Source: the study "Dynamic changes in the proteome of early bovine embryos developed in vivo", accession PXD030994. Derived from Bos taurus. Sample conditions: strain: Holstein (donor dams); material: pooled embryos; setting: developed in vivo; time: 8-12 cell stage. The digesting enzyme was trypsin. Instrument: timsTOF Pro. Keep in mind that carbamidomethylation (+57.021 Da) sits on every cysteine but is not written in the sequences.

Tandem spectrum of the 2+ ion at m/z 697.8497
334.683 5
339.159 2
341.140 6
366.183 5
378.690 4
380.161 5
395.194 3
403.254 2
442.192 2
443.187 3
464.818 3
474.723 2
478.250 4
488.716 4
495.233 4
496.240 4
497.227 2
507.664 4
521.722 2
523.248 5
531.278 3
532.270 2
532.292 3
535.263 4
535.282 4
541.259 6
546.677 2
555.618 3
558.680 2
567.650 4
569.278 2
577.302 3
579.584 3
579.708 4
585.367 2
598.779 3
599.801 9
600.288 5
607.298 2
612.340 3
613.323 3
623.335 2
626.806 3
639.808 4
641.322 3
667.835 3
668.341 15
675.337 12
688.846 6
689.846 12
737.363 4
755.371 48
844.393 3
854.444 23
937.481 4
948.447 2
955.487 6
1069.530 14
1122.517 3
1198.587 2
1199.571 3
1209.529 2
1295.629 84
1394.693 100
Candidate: VPENTVSHEVQR - high, 99%
Chemical formula: C58H95N19O21 | Intensity explained: 70% | Backbone bonds with an ion: 9 of 11 | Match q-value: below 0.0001 | Protein's organism: Bos taurus | Neutral mass: 1393.685 Da
Annotated peaks: 442.192 -> PENT internal; 478.250 -> y(8) 2+; 488.716 -> b(9)-NH3 2+; 497.227 -> b(9) 2+; 523.248 -> b(5)-H2O; 531.278 -> y(4); 535.282 -> y(9) 2+; 541.259 -> b(5); 599.801 -> y(10) 2+; 639.808 -> y(11)-NH3 2+; 668.341 -> y(5); 688.846 -> prec-H2O 2+; 737.363 -> y(6)-H2O; 755.371 -> y(6); 854.444 -> y(7); 937.481 -> y(8)-H2O; 955.487 -> y(8); 1069.530 -> y(9); 1198.587 -> y(10); 1295.629 -> y(11); 1394.693 -> prec